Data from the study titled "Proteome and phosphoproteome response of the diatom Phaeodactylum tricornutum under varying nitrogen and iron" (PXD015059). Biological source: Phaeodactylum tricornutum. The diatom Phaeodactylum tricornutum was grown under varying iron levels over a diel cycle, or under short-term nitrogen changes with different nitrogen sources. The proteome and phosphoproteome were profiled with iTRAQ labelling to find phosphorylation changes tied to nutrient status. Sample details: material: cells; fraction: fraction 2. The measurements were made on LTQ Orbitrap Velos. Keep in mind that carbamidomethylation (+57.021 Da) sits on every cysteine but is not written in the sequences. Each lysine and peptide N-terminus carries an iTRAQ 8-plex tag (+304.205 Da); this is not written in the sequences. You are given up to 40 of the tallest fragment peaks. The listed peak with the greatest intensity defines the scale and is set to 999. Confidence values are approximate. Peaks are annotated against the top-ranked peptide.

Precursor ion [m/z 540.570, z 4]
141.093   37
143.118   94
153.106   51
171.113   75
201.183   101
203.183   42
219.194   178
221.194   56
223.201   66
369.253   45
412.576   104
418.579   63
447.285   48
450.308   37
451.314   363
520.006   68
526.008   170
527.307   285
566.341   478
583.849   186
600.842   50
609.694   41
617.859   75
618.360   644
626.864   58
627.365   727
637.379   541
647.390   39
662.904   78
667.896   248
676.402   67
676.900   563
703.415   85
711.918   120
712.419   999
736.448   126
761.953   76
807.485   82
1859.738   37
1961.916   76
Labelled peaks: y1 +K = 451.314; y2 +D = 566.341; y3 +A = 637.379; y4 +V = 736.448; y5 +A = 807.485; b4^2 = 527.307; b5^2 +L = 583.849; b6^2 +S = 627.365; b7^2 +V = 676.900; b8^2 +A = 712.419; b9^2 +V = 761.953; b6-H2O^2 = 618.360; b7-H2O^2 = 667.896; b8-H2O^2 = 703.415; int VA-CO = 143.118; int VA = 171.113
ID: KSNDLSVAVADK
Certainty: high, 99%
Mods: only the fixed ones | Calculated monoisotopic mass: 2158.2726 Da | Explained intensity: 77% | Cleavages seen: 8 of 11